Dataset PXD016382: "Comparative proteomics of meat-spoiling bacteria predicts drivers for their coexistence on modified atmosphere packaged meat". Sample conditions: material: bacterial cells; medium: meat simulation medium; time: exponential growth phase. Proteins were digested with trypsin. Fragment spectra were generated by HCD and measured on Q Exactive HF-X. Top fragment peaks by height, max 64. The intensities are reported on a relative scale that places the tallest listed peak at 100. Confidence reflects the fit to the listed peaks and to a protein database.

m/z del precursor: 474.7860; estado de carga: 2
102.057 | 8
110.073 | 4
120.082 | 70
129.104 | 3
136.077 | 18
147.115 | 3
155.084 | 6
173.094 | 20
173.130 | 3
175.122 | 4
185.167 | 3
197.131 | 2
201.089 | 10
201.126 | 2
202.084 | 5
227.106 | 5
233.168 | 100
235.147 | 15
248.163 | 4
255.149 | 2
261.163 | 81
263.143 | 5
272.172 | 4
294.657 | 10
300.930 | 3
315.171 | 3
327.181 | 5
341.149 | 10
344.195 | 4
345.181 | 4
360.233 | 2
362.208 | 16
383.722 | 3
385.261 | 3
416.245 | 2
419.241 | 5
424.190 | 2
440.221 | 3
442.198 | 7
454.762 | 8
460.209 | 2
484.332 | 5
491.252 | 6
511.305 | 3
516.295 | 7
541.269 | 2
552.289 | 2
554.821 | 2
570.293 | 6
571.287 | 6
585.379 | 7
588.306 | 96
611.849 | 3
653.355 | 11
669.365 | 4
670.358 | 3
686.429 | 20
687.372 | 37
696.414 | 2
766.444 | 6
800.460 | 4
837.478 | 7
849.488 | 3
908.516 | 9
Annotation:
- y(1) +R, 175.122
- y(2) +P, 272.172
- y(3) +I, 385.261
- y(4) +V, 484.332
- y(5) +T, 585.379
- y(6) +T, 686.429
- y(7) +Y, 849.488
- b(2) +VY, 263.143
- y(2)-NH3, 255.149
- y(7)-H2O++, 416.245
- a(2), 235.147
- Imm-Y, 136.077
Candidates: {"VYTTVIPR": 0.90}
Error: +14.1 ppm; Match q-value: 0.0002; Neutral mass: 947.557 Da; Order not fixed by the main ion series: none
Likely co-fragmented peptide: FLVPENTK [z=2] - y(1) 147.115, y(2) 248.163, b(2) 261.163, b(3) 360.233, y(3) 362.208, y(4) 491.252, y(5) 588.306, y(6) 687.372, y(7) 800.460